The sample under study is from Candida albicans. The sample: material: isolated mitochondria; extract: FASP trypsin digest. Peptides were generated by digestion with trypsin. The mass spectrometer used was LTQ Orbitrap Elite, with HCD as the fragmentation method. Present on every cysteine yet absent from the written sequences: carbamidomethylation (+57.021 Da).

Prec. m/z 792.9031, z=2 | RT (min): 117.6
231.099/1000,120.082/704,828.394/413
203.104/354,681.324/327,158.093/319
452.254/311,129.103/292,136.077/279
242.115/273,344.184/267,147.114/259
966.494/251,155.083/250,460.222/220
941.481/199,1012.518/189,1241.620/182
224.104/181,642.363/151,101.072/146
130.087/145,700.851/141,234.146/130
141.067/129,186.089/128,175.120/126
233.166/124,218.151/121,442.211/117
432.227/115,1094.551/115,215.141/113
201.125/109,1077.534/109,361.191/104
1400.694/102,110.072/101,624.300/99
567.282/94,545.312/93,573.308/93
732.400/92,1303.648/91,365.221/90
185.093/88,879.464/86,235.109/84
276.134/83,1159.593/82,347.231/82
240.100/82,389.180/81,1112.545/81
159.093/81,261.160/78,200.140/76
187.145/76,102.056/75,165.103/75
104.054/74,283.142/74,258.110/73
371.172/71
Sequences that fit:
1. TEIFQSFEQQLSK	very strong
Modifications: none
Chemical formula: C71H109N17O24
Precursor error: +5.4 ppm
Intensity explained: 40%
Protein match: ATP-dependent RNA helicase SUV3, mitochondrial (SUV3, Q59TB2)
Position in protein: 104-116
Neutral mass: 1583.792 Da
Peak annotations: 147.114 (y_1) | 234.146 (y_2) | 347.231 (y_3) | 732.400 (y_6) | 879.464 (y_7) | 966.494 (y_8) | 1094.551 (y_9) | 1241.620 (y_10) | 231.099 (b_2) | 344.184 (b_3) | 129.103 (y_1-H2O) | 130.087 (y_1-NH3) | 1077.534 (y_9-NH3) | 203.104 (a_2) | 101.072 (Q immonium) | 102.056 (E immonium) | 120.082 (F immonium)